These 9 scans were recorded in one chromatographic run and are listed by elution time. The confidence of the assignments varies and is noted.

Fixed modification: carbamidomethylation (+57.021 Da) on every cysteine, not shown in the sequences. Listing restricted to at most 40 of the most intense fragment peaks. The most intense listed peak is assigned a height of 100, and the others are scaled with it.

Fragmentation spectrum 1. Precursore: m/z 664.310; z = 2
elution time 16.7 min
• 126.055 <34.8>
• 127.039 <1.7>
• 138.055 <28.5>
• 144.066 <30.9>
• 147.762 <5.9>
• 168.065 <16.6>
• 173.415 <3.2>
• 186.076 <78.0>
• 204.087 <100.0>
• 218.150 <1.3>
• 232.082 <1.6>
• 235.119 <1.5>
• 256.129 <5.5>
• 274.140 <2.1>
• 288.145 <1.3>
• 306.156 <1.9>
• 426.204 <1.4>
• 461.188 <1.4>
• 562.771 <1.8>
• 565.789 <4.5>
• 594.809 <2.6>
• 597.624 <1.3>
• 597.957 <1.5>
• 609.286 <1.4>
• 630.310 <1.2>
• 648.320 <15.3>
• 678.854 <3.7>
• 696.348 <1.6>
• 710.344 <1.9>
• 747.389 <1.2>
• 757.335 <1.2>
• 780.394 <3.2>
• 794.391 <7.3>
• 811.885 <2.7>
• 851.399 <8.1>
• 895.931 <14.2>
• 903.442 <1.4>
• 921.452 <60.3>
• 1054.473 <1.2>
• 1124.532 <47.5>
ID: unknown

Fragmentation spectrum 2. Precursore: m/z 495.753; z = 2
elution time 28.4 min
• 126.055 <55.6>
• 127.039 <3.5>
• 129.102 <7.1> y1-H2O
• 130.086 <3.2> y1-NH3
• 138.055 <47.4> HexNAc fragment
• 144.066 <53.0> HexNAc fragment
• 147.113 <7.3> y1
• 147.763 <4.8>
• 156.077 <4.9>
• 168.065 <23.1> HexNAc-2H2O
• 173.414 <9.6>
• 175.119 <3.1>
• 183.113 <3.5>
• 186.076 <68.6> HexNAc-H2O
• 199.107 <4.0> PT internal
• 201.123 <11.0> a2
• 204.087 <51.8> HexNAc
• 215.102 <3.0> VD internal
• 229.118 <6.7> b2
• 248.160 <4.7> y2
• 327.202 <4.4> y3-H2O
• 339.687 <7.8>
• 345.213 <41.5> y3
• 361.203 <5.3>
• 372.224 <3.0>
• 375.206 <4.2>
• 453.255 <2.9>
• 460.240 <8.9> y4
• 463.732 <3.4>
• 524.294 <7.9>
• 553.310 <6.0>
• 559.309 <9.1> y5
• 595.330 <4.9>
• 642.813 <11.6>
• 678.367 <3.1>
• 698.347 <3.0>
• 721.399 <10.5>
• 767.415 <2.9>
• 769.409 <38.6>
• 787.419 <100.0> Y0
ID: EVVDPT[Glycan:O-HexNAc1]K, good, 90%
Protein match: Alpha-2-HS-glycoprotein (AHSG, P12763)

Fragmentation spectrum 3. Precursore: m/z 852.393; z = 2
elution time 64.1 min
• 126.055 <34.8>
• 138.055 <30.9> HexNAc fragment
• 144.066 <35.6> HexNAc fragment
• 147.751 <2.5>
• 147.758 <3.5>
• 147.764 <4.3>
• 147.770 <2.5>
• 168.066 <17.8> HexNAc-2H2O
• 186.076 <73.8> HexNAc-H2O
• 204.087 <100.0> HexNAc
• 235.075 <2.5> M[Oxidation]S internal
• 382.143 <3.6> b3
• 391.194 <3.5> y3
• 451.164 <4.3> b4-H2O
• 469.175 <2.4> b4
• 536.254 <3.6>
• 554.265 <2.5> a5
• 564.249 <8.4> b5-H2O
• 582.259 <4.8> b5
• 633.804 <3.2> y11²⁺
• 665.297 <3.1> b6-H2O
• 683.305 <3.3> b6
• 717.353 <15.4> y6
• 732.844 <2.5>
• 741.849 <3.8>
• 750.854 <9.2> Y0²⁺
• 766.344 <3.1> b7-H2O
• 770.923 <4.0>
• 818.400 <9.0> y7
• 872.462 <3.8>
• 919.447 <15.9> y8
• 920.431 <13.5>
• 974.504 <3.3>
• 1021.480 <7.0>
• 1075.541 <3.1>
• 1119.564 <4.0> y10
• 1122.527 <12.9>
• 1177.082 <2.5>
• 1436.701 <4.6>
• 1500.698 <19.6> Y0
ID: SFM[Oxidation]SLTTPTQSER and O-linked sugar of composition HexNAc1 (+203.079 Da), position not fixed by the fragments, good, 90%

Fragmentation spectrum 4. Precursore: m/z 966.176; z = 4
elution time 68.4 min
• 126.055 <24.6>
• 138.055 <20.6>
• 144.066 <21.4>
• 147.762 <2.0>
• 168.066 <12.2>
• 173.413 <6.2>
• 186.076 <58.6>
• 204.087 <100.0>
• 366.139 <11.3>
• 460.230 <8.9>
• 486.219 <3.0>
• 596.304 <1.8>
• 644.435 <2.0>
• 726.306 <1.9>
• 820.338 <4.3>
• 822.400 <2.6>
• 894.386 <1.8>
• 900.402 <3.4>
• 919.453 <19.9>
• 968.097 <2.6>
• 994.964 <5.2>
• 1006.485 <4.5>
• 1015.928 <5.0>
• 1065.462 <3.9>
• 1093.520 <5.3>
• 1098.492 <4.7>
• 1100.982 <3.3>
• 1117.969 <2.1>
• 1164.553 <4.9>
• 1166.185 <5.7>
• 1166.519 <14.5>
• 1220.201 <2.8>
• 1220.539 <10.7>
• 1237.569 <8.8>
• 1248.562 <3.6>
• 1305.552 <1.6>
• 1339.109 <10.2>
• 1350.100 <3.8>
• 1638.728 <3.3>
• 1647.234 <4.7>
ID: unknown

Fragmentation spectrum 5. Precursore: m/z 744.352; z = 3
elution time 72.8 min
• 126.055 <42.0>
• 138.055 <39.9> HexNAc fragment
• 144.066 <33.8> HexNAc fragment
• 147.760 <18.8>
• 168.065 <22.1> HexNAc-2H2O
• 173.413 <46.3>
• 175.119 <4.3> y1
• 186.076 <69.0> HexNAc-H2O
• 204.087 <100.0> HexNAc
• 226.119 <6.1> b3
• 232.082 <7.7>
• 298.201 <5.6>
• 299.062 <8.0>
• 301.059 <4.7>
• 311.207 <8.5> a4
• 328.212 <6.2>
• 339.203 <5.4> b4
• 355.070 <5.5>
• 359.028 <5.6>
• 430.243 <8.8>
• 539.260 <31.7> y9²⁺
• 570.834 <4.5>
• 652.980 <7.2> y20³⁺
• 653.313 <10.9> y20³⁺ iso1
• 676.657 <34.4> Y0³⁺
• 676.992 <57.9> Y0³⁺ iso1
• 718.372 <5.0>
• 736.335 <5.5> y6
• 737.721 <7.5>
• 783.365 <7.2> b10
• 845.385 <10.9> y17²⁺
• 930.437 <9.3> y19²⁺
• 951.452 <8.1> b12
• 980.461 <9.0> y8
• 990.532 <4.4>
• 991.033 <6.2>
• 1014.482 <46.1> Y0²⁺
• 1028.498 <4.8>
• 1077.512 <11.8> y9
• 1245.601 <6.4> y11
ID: APGLGGDAGSPAPPFHSSSYR, carrying O-linked sugar of composition HexNAc1 (+203.079 Da) at an undetermined site, good, 90%

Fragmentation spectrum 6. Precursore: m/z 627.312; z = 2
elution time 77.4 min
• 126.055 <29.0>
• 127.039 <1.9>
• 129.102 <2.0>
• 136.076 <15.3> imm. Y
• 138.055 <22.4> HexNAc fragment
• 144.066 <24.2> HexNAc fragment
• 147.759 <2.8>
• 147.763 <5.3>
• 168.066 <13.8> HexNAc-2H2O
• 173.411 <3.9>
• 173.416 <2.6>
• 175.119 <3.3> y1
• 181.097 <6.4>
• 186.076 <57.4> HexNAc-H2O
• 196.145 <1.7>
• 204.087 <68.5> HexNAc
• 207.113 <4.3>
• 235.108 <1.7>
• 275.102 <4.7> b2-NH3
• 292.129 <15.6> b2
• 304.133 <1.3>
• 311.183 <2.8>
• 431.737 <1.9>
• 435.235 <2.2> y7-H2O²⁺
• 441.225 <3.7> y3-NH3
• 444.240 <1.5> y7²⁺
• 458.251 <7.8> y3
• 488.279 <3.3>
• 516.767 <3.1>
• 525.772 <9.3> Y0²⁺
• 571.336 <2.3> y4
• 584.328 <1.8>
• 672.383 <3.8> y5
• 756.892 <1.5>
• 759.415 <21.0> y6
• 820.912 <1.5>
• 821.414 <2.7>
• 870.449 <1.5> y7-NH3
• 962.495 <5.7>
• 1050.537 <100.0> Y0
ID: YQSTLPWR + O-linked sugar of composition HexNAc1 (+203.079 Da) (site open), good, 90%

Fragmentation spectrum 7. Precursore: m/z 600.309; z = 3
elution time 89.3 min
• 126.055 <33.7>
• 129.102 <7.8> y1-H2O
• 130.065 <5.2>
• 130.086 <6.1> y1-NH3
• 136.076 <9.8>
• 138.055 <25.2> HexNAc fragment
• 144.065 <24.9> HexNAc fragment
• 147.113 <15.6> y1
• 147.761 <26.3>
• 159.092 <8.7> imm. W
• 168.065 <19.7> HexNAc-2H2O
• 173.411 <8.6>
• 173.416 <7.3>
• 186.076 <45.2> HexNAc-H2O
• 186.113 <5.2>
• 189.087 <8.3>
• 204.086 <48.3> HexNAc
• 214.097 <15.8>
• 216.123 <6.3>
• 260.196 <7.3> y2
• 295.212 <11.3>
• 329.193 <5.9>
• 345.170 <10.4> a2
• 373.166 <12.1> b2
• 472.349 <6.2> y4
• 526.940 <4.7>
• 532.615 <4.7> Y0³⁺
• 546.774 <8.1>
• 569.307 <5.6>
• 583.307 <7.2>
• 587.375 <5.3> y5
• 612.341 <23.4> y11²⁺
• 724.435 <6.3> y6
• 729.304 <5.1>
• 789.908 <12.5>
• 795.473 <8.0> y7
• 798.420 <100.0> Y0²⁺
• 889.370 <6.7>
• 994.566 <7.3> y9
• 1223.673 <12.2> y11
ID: WWT[Glycan:O-HexNAc1]QAQAHDLVIK, good, 90%
Protein match: Apolipoprotein L1 (APOL1, O14791)

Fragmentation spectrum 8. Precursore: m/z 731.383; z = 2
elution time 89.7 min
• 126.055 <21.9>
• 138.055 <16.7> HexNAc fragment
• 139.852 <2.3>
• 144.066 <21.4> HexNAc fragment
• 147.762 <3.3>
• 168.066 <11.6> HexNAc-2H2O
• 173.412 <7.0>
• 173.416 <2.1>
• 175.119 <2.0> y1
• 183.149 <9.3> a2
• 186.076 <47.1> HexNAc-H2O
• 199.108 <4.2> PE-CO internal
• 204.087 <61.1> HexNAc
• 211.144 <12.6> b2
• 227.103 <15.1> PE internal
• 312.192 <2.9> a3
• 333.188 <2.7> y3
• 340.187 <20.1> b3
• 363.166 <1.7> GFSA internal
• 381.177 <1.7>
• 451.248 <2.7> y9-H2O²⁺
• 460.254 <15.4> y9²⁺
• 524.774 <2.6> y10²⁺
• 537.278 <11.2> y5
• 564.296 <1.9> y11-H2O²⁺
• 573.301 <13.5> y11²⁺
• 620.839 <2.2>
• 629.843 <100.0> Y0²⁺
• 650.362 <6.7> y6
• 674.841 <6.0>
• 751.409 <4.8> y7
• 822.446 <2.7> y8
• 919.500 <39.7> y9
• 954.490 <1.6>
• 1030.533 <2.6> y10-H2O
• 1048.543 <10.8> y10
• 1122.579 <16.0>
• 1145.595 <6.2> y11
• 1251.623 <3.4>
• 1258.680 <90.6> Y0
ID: LPEPATLGFSAR with O-linked sugar of composition HexNAc1 (+203.079 Da) (unlocalised), good, 90%

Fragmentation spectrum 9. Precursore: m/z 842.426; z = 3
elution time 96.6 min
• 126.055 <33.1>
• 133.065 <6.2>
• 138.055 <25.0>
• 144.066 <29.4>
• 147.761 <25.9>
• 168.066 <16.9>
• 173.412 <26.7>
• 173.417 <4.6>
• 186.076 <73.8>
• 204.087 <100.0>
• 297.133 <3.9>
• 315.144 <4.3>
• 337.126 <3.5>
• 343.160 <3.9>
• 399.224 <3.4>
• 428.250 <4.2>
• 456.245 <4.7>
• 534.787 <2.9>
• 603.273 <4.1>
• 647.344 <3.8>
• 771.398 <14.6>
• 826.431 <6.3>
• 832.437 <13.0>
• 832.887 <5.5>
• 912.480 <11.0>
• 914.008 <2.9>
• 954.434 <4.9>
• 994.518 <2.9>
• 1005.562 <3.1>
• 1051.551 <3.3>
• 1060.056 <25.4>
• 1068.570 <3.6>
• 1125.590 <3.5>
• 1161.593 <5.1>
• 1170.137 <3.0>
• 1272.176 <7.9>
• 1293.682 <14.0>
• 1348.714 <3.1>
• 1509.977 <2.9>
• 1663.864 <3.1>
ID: no reliable match

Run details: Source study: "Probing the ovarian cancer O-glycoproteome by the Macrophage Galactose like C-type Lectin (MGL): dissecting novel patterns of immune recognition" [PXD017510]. Material from Homo sapiens was analysed. The study probes the ovarian cancer O-glycoproteome for Tn-carrying glycopeptides that bind the dendritic cell lectin MGL, using lectin weak affinity chromatography with MGL or VVA on glycoengineered ovarian cancer cells (COSMC knockout SimpleCells) and tumor tissues. These runs are VVA-enriched glycopeptides from total cell lysate or secretome of two ovarian cancer cell lines. Digestion protease: trypsin. The spectra come from Orbitrap Fusion, and fragmentation was by HCD.